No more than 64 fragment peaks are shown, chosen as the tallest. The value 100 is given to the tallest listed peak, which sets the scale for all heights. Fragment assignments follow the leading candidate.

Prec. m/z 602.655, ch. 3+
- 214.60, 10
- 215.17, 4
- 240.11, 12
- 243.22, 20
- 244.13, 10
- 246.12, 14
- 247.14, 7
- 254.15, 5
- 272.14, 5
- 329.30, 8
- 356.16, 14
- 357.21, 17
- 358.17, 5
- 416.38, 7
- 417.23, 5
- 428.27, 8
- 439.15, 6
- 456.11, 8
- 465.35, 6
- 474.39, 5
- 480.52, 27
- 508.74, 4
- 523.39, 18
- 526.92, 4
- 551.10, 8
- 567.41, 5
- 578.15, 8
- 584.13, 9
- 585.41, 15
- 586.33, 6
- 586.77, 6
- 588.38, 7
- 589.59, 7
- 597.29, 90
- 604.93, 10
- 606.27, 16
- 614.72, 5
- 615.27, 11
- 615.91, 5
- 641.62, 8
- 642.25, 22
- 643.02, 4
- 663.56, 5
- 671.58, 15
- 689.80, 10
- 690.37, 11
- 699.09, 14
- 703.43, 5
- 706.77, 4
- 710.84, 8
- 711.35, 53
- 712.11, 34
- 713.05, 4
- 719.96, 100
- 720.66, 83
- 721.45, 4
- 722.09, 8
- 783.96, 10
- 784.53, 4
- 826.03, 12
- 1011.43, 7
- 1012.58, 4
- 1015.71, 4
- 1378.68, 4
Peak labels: 719.96 -> y14++, 480.52 -> y14+++, 523.39 -> y15+++, 606.27 -> y12-NH3++ or y12-H2O++, 671.58 -> y13++, 240.11 -> b2, 615.27 -> y12++, 689.80 -> b14++, 214.60 -> y3++, 783.96 -> y15++, 428.27 -> y3, 578.15 -> b5, 329.30 -> y6++, 710.84 -> y14-H2O++, 465.35 -> b4, 272.14 -> y2, 254.15 -> y2-H2O, 1378.68 -> b14
Putative IDs:
  (pyro)-QQKPLGRPFGGGGDRPR (99%)
Molecular formula: C78H124N28O22
Theoretical neutral mass: 1804.9445 Da
Matched intensity: 32%
Protein match: Small ribosomal subunit protein eS10y (RPS10B, Q9FFS8)
Position in protein: 95-111
Taxon: Arabidopsis thaliana

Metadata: Sample origin: Arabidopsis thaliana. Conditions of this sample: genotype: DCS6 overexpression (YFP tag); treatment: immunoprecipitation bait DCS6 (YFP tag). The protease here was trypsin. The mass spectrometer used was Orbitrap Fusion, with HCD as the fragmentation method. Expect fragment mass errors of up to 0.5 m/z.